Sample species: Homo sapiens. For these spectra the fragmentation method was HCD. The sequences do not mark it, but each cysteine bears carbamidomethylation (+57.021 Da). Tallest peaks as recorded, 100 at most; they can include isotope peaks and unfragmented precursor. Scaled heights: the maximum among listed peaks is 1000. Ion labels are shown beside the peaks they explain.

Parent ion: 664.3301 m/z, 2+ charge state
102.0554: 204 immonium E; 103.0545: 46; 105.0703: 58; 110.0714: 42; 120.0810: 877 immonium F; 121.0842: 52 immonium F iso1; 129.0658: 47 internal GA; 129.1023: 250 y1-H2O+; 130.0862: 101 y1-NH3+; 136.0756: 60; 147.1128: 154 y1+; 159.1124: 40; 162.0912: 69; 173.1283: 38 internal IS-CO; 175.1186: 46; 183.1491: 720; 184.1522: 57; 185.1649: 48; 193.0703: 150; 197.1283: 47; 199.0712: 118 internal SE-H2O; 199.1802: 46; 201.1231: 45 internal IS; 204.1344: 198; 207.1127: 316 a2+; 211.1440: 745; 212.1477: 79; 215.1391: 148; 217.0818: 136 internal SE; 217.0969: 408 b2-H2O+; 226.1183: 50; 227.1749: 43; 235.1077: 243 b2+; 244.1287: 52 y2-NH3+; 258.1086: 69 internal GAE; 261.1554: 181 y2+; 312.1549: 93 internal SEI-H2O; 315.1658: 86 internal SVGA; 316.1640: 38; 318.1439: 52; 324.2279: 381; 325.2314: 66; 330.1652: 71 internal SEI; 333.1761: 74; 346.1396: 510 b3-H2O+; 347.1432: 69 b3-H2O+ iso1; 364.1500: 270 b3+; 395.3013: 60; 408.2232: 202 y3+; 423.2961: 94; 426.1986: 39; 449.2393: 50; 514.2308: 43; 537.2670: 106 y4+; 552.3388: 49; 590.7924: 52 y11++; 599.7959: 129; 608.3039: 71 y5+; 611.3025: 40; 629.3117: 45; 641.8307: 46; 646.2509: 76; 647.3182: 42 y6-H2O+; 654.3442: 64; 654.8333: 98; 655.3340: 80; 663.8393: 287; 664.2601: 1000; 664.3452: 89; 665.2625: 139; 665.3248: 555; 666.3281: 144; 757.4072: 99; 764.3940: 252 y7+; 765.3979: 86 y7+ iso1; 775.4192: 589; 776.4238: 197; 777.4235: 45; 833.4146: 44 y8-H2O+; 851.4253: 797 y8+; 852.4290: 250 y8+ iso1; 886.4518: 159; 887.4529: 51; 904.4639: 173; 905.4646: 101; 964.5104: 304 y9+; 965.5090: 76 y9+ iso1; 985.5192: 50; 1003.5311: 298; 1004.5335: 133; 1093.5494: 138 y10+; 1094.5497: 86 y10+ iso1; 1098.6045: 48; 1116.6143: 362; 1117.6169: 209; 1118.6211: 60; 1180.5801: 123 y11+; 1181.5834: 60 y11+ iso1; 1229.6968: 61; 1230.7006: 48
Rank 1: FSEISVGAEFNK
Match probability: 99%
Monoisotopic mass: 1326.6456 Da
Precursor error: +0.0 ppm
Intensity explained: 44%
Bonds covered: 10 of 11
Protein match: Complement component C9 (C9, P02748)
Precursor neutral mass: 1326.646 Da
Stretches of unproven order: V6-G7